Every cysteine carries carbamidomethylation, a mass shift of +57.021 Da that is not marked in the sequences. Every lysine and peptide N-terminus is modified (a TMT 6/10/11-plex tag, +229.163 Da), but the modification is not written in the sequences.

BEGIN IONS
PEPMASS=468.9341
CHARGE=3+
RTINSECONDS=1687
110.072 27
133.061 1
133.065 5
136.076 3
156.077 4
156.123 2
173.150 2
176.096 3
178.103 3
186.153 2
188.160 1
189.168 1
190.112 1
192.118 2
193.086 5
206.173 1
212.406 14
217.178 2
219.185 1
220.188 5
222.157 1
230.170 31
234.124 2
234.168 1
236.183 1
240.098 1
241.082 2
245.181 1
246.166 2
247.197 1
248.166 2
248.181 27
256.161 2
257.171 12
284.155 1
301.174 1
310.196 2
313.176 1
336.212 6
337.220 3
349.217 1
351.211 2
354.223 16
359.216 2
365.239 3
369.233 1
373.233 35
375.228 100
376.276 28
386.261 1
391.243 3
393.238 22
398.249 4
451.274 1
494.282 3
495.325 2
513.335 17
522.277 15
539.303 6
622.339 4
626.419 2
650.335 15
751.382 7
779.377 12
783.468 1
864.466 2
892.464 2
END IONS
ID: YEQELHK
ID confidence: high, 99%
Modified residues: only the fixed ones; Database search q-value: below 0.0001; Species: Synechococcus elongatus; Observed mass: 1403.780 Da; Order not fixed by the main ion series: none
Matched peaks: [(110.072, "immonium H"), (136.076, "immonium Y"), (230.170, "cleaved tag"), (257.171, "y2++"), (365.239, "a1"), (369.233, "y4-H2O++"), (376.276, "y1"), (393.238, "b1"), (494.282, "a2"), (495.325, "y2-H2O"), (513.335, "y2"), (522.277, "b2"), (622.339, "a3"), (626.419, "y3"), (650.335, "b3"), (751.382, "a4"), (779.377, "b4"), (864.466, "a5"), (892.464, "b5")]

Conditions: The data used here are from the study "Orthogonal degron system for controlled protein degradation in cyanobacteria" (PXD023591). The sample originates from Synechococcus elongatus PCC 7942 = FACHB-805. Sample details: strain: PCC 7942; method: TMT labelling, nanoLC-MS/MS Q Exactive HF-X, HCD DDA; mixed conditions: uninduced, 2 h induced, 4 h induced degron system (3 replicates each). Digestion enzyme: trypsin.